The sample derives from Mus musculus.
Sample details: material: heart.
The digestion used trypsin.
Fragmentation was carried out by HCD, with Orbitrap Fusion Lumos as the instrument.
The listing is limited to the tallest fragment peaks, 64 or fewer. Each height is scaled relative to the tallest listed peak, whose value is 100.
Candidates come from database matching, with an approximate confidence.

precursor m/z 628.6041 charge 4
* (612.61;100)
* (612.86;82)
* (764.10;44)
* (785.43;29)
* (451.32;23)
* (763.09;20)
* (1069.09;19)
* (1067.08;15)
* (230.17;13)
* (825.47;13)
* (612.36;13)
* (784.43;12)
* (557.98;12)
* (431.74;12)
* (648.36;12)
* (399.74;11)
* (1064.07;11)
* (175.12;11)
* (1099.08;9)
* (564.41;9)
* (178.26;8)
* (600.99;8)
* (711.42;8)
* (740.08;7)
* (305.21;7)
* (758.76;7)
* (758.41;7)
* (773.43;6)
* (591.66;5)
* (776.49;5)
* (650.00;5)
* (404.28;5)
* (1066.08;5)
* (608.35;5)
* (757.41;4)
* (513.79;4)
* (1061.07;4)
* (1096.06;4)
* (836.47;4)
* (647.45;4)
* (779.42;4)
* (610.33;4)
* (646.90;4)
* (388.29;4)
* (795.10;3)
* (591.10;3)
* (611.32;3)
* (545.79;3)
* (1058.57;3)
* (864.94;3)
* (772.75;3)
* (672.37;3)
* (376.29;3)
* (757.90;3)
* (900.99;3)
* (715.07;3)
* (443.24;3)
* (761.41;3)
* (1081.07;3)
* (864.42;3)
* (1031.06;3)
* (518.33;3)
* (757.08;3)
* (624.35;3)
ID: [TMTpro]-VNVK[TMTpro]NEEIDEM[Oxidation]IK[TMTpro] with a sodium ion in place of a proton (+21.982 Da) (unlocalised) - 40%
Ion assignments:
* (612.61;100) [prec-CH4SO++++]
* (612.86;82) [prec-CH4SO++++ M+1]
* (764.10;44) [none]
* (785.43;29) [none]
* (451.32;23) [y1]
* (763.09;20) [none]
* (1069.09;19) [none]
* (1067.08;15) [none]
* (230.17;13) [none]
* (825.47;13) [b9++]
* (612.36;13) [none]
* (784.43;12) [none]
* (557.98;12) [none]
* (431.74;12) [y4++]
* (648.36;12) [none]
* (399.74;11) [y4-CH4SO++]
* (1064.07;11) [none]
* (175.12;11) [none]
* (1099.08;9) [none]
* (564.41;9) [y2]
* (178.26;8) [none]
* (600.99;8) [none]
* (711.42;8) [b7++]
* (740.08;7) [none]
* (305.21;7) [intact tag]
* (758.76;7) [none]
* (758.41;7) [none]
* (773.43;6) [none]
* (591.66;5) [none]
* (776.49;5) [none]
* (650.00;5) [none]
* (404.28;5) [b1]
* (1066.08;5) [none]
* (608.35;5) [none]
* (757.41;4) [none]
* (513.79;4) [y6-CH4SO++]
* (1061.07;4) [none]
* (1096.06;4) [none]
* (836.47;4) [none]
* (647.45;4) [none]
* (779.42;4) [none]
* (610.33;4) [none]
* (646.90;4) [b6++]
* (388.29;4) [none]
* (795.10;3) [none]
* (591.10;3) [none]
* (611.32;3) [none]
* (545.79;3) [y6++]
* (1058.57;3) [none]
* (864.94;3) [none]
* (772.75;3) [none]
* (672.37;3) [none]
* (376.29;3) [a1]
* (757.90;3) [none]
* (900.99;3) [b10++]
* (715.07;3) [none]
* (443.24;3) [none]
* (761.41;3) [none]
* (1081.07;3) [none]
* (864.42;3) [none]
* (1031.06;3) [none]
* (518.33;3) [b2]
* (757.08;3) [none]
* (624.35;3) [prec-NH3++++]